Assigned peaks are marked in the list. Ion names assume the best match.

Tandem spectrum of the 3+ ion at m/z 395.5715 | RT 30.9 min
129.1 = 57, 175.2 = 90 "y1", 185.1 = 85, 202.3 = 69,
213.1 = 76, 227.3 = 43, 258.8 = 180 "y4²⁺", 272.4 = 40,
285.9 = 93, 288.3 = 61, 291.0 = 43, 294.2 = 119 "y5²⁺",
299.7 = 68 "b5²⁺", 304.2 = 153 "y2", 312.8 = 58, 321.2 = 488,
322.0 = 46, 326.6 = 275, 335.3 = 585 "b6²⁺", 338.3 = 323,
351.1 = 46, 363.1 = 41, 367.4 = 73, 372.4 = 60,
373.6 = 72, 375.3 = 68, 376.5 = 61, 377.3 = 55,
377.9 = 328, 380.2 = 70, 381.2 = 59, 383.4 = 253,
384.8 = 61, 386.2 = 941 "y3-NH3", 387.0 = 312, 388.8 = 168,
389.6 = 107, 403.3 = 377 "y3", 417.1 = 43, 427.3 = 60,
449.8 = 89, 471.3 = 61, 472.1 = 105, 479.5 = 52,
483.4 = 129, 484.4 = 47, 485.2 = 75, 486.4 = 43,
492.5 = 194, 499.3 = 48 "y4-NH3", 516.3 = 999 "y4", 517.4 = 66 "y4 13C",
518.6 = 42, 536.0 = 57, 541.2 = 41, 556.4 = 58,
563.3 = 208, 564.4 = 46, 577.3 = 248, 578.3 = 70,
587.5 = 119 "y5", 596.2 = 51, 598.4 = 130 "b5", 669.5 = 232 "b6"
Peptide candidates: {"LKENIAIVER": "99%"}
Calculated monoisotopic mass: 1183.6925 Da
Share of listed intensity explained: 44%
Bond coverage: 5 of 9
Precursor neutral mass: 1183.693 Da
Termini: one end was not made by the enzyme

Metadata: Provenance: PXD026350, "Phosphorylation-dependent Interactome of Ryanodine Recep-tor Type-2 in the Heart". The analysed material came from Mus musculus. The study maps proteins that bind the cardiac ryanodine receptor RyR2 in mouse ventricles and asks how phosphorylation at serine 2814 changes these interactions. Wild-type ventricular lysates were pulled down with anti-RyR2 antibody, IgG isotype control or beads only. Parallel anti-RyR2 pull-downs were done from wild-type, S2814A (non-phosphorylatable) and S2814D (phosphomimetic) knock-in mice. Ventricular lysates immunoprecipitated (anti-RyR2, IgG or beads only) on Protein G agarose, SDS-PAGE, lanes cut into 10 slices, in-gel digestion; nanoLC-MS/MS on LTQ Orbitrap Discovery; MaxQuant LFQ and Proteome Discoverer PSM counts. Recorded for this sample: material: heart ventricle lysate; treatment: IgG isotype control antibody. The proteins were cleaved with trypsin. Measured on LTQ Orbitrap Discovery (CID). MS2 resolution: low (0.5 m/z tolerance).